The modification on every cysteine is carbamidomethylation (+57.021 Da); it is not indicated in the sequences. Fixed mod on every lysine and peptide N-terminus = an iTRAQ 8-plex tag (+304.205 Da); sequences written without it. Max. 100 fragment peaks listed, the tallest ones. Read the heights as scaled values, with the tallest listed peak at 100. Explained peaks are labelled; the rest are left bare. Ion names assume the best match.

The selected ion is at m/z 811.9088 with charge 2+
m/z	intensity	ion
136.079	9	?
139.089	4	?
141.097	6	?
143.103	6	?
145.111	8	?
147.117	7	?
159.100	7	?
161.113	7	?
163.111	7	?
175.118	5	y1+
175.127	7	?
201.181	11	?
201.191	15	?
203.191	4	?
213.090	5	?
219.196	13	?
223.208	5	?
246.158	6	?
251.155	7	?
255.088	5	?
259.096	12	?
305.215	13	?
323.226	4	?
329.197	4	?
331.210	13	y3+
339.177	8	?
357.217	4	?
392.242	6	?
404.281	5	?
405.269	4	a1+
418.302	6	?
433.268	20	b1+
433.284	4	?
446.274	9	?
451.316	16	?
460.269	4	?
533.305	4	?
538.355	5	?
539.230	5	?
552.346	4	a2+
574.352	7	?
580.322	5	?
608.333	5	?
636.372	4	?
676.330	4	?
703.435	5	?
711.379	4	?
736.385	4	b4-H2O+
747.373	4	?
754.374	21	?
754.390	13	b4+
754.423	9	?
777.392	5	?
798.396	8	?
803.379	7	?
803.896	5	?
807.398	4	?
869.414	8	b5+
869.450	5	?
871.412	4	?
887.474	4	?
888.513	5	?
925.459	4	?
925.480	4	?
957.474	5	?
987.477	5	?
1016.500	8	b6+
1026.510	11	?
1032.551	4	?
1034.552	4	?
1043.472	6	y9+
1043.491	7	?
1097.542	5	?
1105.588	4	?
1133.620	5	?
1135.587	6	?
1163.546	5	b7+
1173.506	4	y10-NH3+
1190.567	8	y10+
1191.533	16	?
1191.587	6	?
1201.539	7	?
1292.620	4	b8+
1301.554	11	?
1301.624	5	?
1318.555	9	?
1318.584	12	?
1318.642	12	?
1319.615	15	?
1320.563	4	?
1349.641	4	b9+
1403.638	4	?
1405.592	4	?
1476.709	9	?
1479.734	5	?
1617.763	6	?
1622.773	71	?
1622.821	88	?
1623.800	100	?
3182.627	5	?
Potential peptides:
1. QFSSDFFEGVR [high, 90%]
PTMs: only the fixed ones; Formula: C67[13C]7H107N18[15N]O22; Calculated monoisotopic mass: 1621.8043 Da; Mass error: -0.8 ppm; Matched intensity: 12%; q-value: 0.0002

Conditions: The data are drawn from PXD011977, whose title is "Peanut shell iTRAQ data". In terms of species, the sample is from Arachis hypogaea. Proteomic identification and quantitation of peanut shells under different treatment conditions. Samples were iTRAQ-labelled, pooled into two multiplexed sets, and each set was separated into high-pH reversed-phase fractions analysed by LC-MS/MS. Recorded for this sample: run type: fraction series; material: shell; extract: high-pH reversed-phase peptide fraction; itraq channels: mixed treatment conditions. Protein digestion was performed with trypsin. Note that the instrument was TripleTOF 5600.